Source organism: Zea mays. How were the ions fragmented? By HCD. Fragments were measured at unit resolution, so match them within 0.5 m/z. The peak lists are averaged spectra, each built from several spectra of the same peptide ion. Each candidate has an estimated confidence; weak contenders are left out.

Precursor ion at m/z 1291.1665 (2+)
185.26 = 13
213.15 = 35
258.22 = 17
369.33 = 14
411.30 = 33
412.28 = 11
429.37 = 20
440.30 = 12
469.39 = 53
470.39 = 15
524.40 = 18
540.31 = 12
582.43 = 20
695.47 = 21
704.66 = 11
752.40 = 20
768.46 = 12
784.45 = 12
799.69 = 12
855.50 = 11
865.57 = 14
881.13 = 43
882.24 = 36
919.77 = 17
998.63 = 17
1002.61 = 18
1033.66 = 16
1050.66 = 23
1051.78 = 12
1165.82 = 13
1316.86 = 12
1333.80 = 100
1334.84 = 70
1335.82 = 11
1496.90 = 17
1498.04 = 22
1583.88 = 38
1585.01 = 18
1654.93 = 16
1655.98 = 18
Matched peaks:
- 469.39: y4
- 582.43: y5 +I
- 695.47: y6 +L
- 1050.66: y9 +QQV
- 1165.82: y10 +D
- 1333.80: y12 +PA
- 1496.90: y13 +Y
- 1583.88: y14 +S
- 1654.93: y15 +A
- 213.15: b2 +VI
- 429.37: b4 +ES
- 799.69: b7 +IQE
- 998.63: b9 +QA
- 1033.66: y9-NH3
- 1316.86: y12-NH3
- 411.30: b4-H2O
- 524.40: b5-H2O
- 185.26: a2
- 412.28: b4-H2O iso1
- 470.39: y4 iso1
- 1051.78: y9 iso1
- 1334.84: y12 iso1
- 1585.01: y14 iso1
- 1655.98: y15 iso1
Possible identities: {"VIESIQEQASYPADQQVLIHQGK": 0.99}
PTMs: none
Elemental formula: C113H181N31O38
Matched intensity: 69%
Order not shown by the fragments: V1-I2, E3-S4, I5-E7, P12-A13, Q15-V17, H20-K23